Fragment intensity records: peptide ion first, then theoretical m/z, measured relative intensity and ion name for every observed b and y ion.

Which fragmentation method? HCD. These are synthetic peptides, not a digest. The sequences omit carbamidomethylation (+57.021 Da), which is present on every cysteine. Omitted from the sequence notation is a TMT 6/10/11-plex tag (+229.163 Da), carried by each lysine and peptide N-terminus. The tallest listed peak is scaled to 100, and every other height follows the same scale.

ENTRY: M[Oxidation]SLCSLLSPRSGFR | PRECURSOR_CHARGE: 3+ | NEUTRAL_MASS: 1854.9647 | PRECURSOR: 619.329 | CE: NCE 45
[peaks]
m/z 175.119: 100 = y1 | m/z 322.187: 5 = y2 | m/z 360.201: 25 = y6++ | m/z 377.206: 5 = b1 | m/z 379.209: 14 = y3
m/z 403.717: 11 = y7++ | m/z 460.259: 8 = y8++ | m/z 464.238: 19 = b2 | m/z 466.241: 42 = y4 | m/z 516.801: 12 = y9++
m/z 560.317: 15 = y10++ | m/z 577.322: 17 = b3 | m/z 640.332: 13 = y11++ | m/z 696.874: 46 = y12++ | m/z 719.395: 10 = y6
m/z 737.352: 8 = b4 | m/z 740.390: 28 = y13++ | m/z 806.427: 13 = y7 | m/z 824.384: 12 = b5 | m/z 919.511: 9 = y8
m/z 1032.595: 3 = y9 | m/z 1119.627: 5 = y10 | m/z 1279.658: 7 = y11
//

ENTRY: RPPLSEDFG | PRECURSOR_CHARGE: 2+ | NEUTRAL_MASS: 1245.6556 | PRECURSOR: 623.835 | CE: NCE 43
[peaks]
m/z 223.108: 20 = y2 | m/z 347.234: 5 = b4++ | m/z 386.271: 27 = b1 | m/z 390.750: 8 = b5++ | m/z 455.271: 18 = b6++
m/z 512.785: 100 = b7++ | m/z 580.377: 1 = b3 | m/z 586.319: 2 = b8++ | m/z 693.461: 2 = b4 | m/z 764.346: 2 = y7
m/z 780.493: 2 = b5 | m/z 861.399: 16 = y8 | m/z 909.536: 3 = b6 | m/z 1024.562: 9 = b7
//

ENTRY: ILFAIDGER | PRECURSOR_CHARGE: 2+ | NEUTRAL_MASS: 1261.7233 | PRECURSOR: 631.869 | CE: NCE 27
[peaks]
m/z 175.119: 22 = y1 | m/z 343.254: 21 = b1 | m/z 361.183: 100 = y3 | m/z 456.338: 10 = b2 | m/z 476.210: 1 = y4
m/z 589.294: 2 = y5 | m/z 603.407: 6 = b3 | m/z 660.331: 4 = y6 | m/z 674.444: 8 = b4 | m/z 787.528: 6 = b5
m/z 807.400: 6 = y7 | m/z 902.555: 44 = b6 | m/z 920.484: 12 = y8 | m/z 959.576: 1 = b7 | m/z 1088.619: 7 = b8
//

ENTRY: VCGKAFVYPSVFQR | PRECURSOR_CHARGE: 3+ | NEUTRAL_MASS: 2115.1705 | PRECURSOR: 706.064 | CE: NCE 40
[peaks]
m/z 175.119: 100 = y1 | m/z 303.178: 25 = y2 | m/z 329.239: 35 = b1 | m/z 367.203: 3 = y6++ | m/z 450.246: 12 = y3
m/z 452.278: 18 = b4++ | m/z 487.797: 42 = b5++ | m/z 489.269: 10 = b2 | m/z 546.291: 6 = b3 | m/z 549.314: 7 = y4
m/z 561.331: 93 = b6++ | m/z 610.865: 93 = b7++ | m/z 636.346: 12 = y5 | m/z 692.397: 76 = b8++ | m/z 733.399: 67 = y6
m/z 784.439: 31 = b10++ | m/z 785.951: 5 = y11++ | m/z 814.462: 10 = y12++ | m/z 833.973: 5 = b11++ | m/z 894.477: 29 = y13++
m/z 896.462: 42 = y7 | m/z 903.549: 4 = b4 | m/z 907.507: 4 = b12++ | m/z 971.537: 13 = b13++ | m/z 974.586: 7 = b5
m/z 995.531: 27 = y8 | m/z 1121.654: 11 = b6 | m/z 1142.599: 27 = y9 | m/z 1213.636: 25 = y10 | m/z 1220.723: 8 = b7
m/z 1383.786: 6 = b8
//